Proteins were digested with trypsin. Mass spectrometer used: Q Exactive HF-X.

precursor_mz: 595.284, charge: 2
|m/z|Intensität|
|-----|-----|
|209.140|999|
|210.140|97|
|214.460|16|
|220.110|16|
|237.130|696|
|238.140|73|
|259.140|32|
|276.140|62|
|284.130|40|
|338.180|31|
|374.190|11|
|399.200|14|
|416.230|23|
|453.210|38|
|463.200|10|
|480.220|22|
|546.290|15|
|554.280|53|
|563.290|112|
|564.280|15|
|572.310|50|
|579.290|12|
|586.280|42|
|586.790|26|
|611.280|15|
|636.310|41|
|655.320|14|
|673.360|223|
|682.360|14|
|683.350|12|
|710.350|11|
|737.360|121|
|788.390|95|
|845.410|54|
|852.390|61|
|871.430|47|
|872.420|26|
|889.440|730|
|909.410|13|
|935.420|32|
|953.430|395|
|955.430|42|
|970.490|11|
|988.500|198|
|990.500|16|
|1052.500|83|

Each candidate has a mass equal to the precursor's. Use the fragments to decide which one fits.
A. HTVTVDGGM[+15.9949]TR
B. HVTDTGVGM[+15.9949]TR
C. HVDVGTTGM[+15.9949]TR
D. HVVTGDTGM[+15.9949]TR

The answer is B.

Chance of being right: 0.99
What each peak is: a_2 at 209.140 | y_9-CH4SO at 889.440 | b_2 at 237.130 | y_9 at 953.430 | y_7-CH4SO at 673.360 | y_10-CH4SO at 988.500 | y_7 at 737.360 | y_8-CH4SO at 788.390 | y_10 at 1052.500 | y_8 at 852.390 | y_6-CH4SO at 572.310 | precursor-H2O^2 at 586.280 | y_6 at 636.310 | b_4 at 453.210 | y_2-NH3 at 259.140 | y_9-H2O at 935.420 | b_3 at 338.180 | y_4 at 480.220 | b_6 at 611.280 | y_5 at 579.290 | b_7 at 710.350 | y_4-NH3 at 463.200